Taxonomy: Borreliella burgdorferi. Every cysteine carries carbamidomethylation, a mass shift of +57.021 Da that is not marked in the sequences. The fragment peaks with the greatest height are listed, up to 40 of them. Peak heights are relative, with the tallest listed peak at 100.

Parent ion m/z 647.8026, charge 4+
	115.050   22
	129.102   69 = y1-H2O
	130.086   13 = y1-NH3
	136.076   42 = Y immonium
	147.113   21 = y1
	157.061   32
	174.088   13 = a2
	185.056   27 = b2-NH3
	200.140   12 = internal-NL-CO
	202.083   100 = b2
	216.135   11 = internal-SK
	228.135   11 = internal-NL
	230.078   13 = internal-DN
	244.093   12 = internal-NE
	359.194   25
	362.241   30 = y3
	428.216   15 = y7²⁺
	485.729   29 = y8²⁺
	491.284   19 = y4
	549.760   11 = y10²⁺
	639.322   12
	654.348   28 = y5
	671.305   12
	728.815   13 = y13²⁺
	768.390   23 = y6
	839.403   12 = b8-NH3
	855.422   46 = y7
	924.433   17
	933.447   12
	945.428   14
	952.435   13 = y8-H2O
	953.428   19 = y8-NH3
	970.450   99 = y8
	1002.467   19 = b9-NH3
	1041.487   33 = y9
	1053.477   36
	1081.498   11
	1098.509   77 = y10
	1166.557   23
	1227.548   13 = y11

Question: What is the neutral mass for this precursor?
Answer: Multiplying (m/z − 1.00728) by 4 gives a neutral mass of 2587.181 Da.

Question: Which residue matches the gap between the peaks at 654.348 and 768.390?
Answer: Spacing 114.042 -> asparagine (N), residue mass 114.043.

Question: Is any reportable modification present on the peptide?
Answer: Yes, the peptide is modified: deamidation on N16.

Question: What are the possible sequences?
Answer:
#1 SNLNNQKGYLDNEGAN[+0.9840]SNYESKK, secure, 99%

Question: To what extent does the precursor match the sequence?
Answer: Against the calculated m/z of 647.8019, the error is +1.0 ppm.